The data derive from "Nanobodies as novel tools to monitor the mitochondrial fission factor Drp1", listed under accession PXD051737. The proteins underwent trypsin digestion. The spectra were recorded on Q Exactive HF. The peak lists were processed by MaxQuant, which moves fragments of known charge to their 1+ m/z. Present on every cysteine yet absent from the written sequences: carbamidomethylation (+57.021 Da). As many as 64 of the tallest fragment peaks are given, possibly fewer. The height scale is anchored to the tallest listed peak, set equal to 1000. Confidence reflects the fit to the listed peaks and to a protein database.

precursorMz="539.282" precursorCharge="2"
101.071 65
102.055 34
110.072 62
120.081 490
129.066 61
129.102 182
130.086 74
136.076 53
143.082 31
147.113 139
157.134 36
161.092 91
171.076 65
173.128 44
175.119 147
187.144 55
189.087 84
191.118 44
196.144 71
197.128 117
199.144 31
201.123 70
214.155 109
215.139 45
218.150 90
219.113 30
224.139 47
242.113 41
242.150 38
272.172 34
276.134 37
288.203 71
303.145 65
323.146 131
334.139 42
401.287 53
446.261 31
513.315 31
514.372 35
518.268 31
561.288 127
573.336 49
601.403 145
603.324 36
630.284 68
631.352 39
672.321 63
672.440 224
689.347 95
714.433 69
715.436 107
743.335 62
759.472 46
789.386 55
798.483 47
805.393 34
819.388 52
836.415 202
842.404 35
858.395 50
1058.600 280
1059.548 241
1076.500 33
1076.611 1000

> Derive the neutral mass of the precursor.
(m/z − 1.00728) × 2 = 1076.549 Da.

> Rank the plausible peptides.
* QLFQDEVAK	99%

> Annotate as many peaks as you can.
{"immonium F": 120.081, "y7": 836.415, "y1-H2O": 129.102, "y1": 147.113, "y5": 561.288, "a2": 214.155, "y6": 689.347, "y2": 218.150, "y1-NH3": 130.086, "y2-NH3": 201.123, "a1": 101.071, "y6-NH3": 672.321, "b6-H2O": 743.335, "y7-NH3": 819.388, "b2-H2O": 224.139, "b2": 242.150, "b7-H2O": 842.404, "immonium E": 102.055, "y4": 446.261}

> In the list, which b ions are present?
b2.

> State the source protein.
Plectin (PLEC, Q15149), residues 2655 to 2663.

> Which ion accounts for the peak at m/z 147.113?
m/z: 147.113 | Ion: y1 | Description: the last residue (K), charge 1+